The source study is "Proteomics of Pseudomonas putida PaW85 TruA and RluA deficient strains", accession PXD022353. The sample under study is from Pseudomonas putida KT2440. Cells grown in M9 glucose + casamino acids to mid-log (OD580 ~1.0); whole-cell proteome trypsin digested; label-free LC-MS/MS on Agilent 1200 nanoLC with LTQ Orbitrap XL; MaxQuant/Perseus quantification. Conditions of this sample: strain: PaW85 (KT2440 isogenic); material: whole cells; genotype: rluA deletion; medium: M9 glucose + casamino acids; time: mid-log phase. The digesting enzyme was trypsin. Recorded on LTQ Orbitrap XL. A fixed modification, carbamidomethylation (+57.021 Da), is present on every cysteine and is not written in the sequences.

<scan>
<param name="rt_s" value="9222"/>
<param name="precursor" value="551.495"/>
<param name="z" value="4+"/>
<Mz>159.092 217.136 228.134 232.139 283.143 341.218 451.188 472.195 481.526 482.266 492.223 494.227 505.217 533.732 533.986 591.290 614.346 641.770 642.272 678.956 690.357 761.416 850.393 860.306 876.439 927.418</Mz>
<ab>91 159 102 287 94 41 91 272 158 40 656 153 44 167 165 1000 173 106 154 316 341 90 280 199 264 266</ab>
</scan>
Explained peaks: 232.139 -> y2 | 492.223 -> y4 | 591.290 -> y5 | 690.357 -> y6 | 850.393 -> y7 | 494.227 -> y8(2+) | 678.956 -> y17(3+) | 533.732 -> y18(4+) | 283.143 -> b4 | 451.188 -> b6-18 | 159.092 -> immonium W | 533.986 -> y18(4+) 13C
Interpretation: APGGEGFNHWYHCVVMEGR
Confidence: 90%
Monoisotopic mass: 2201.9524 Da
Share of listed intensity explained: 64%
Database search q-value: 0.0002
Protein's organism: Pseudomonas putida
Measured neutral mass: 2201.951 Da